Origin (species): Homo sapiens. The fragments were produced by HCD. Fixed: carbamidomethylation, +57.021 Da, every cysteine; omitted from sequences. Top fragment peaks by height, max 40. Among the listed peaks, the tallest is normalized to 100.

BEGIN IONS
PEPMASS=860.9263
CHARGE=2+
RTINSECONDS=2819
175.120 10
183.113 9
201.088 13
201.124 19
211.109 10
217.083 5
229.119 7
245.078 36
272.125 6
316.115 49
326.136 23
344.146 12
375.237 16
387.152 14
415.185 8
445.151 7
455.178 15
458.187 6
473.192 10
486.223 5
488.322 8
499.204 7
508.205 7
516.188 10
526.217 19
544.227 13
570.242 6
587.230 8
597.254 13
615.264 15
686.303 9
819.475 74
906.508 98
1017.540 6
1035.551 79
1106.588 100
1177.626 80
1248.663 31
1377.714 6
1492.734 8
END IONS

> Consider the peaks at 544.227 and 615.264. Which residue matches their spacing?
Gap: 71.037 | Match: alanine (A) | Residue mass: 71.037

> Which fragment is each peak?
175.120: y1, 375.237: y3, 488.322: y4, 819.475: y7, 906.508: y8, 1035.551: y9, 1106.588: y10, 1177.626: y11, 1248.663: y12, 1377.714: y13, 1492.734: y14, 229.119: b2, 344.146: b3, 473.192: b4, 544.227: b5, 615.264: b6, 686.303: b7, 1017.540: y9-18, 211.109: b2-18, 326.136: b3-18, 455.178: b4-18, 526.217: b5-18, 597.254: b6-18, 201.124: a2, 201.088: internal EA, 217.083: internal ES, 245.078: internal DE, 272.125: internal EAA, 316.115: internal DEA, 387.152: internal DEAA, 415.185: internal VDEA

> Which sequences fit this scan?
EVDEAAAESPSFLSLR, 0.99

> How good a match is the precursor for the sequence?
Theoretical m/z 860.9230; mass error +3.8 ppm.

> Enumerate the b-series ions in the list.
b2, b3, b4, b5, b6 and b7.

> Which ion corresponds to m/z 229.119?
You are looking at b2 at m/z 229.119, which corresponds to the first 2 residues (EV), charge 1+.

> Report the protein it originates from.
Cytoplasmic protein NCK2 (NCK2, O43639), residues 168 to 183.